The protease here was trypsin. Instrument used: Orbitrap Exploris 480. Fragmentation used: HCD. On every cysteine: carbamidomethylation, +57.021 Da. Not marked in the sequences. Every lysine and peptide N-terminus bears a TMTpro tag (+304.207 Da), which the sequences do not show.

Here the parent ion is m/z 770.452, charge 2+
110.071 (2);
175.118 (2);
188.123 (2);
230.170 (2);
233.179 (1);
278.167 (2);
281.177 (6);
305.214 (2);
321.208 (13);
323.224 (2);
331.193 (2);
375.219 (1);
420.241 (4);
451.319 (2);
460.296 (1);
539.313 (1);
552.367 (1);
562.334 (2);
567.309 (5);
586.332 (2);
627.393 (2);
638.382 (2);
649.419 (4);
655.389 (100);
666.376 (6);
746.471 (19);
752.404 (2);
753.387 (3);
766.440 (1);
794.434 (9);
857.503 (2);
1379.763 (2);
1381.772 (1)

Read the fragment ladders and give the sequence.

The 2+ precursor at m/z 770.452 corresponds to a neutral mass of 1538.889 Da.

y fragments, read from the C-terminus, starting with one water and one proton (19.018):
y1 451.319: +432.301 = K(+304.21)
y2 552.367: +101.048 = T
y3 649.419: +97.052 = P
y4 746.471: +97.052 = P
From the last y ion up to MH+: 793.43 = unidentified residues

With a proton (1.007) as the starting point, the b ladder from the N-terminus reads:
b1 420.241: +419.234 = D with the terminal +304.21
b2 567.309: +147.068 = F
b3 666.376: +99.067 = V
b4 794.434: +128.058 = Q

The peptide matched here is DFVQPPTK; its mass is calculated as 1538.895 Da.

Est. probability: 99%
Annotation: tag ion 305.214; b_1 420.241; y_1 451.319; a_2 539.313; y_2 552.367; b_2 567.309; a_3 638.382; y_3 649.419; b_3 666.376; y_4 746.471; a_4 766.440; b_4 794.434; y_5-NH3 857.503